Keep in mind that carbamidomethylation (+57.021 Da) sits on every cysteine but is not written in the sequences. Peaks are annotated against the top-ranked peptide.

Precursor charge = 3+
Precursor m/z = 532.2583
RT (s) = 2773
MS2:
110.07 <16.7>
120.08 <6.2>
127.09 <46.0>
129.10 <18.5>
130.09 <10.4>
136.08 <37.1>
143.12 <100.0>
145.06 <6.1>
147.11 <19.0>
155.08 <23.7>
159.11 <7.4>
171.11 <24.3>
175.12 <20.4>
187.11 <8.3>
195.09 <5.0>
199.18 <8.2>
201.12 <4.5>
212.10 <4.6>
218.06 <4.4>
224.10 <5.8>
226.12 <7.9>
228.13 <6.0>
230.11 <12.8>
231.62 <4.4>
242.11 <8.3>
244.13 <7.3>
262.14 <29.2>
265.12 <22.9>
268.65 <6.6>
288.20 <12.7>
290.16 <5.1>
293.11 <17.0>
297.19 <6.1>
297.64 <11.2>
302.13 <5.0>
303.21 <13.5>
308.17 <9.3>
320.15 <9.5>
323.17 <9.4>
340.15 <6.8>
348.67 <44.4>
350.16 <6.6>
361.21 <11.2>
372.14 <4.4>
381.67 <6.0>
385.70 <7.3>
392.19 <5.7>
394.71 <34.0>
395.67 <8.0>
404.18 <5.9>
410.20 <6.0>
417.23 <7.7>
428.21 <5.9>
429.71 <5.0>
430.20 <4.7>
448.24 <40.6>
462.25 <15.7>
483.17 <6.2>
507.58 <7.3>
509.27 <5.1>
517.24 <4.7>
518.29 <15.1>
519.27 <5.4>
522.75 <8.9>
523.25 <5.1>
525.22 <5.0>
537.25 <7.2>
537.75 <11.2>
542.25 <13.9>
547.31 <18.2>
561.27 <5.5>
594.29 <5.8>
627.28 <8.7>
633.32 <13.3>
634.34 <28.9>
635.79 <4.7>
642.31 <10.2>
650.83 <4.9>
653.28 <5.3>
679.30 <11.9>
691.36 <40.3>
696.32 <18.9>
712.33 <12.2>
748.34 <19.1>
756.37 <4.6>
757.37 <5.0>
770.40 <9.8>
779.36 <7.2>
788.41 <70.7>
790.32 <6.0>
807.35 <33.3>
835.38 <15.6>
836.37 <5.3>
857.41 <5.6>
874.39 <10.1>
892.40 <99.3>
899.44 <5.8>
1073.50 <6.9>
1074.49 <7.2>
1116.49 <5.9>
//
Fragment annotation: y8 at 788.41 | a2 at 127.09 | y4 at 448.24 | y7 at 691.36 | y8^2 at 394.71 | b8 at 807.35 | y2 at 262.14 | y6 at 634.34 | b2 at 155.08 | y1 at 147.11 | y1-H2O at 129.10 | y5 at 547.31 | imm H at 110.07 | b5 at 462.25 | y14-NH3^2 at 712.33 | b7 at 679.30 | y3 at 361.21 | y1-NH3 at 130.09 | y8-H2O at 770.40 | internal GLH at 308.17 | y12-NH3^2 at 627.28 | internal PGS at 242.11 | b8-NH3^2 at 395.67 | y2-H2O at 244.13 | y8-H2O^2 at 385.70 | a8 at 779.36 | b7^2 at 340.15 | internal HGCQ at 483.17 | b8-NH3 at 790.32 | y11-NH3 at 1116.49 | internal PGSVS at 428.21 | b8^2 at 404.18 | internal PGS-H2O at 224.10 | y9-NH3 at 899.44 | b6 at 519.27 | internal SVD at 302.13 | y12^2 at 635.79 | b3 at 212.10 | b5^2 at 231.62
Leading candidate: GPGLHGCQPGSVSVDK (99%)
PTMs: only the fixed ones
Formula: C66H107N21O23S
Share of listed intensity explained: 44%
Cleavages seen: 14 of 15
Organism: Mus musculus
Stretches of unproven order: G1-P2

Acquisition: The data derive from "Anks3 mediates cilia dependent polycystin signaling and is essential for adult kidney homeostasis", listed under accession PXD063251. The biological material was derived from Mus musculus. Experimental condition: strain: Pkd1 flox/flox; Pax8rtTA; TetOCre; material: primary kidney cell culture; extract: anti-Anks3 immunoprecipitate, 75 kDa gel band. The proteins underwent trypsin digestion. Data acquired on Q Exactive Plus.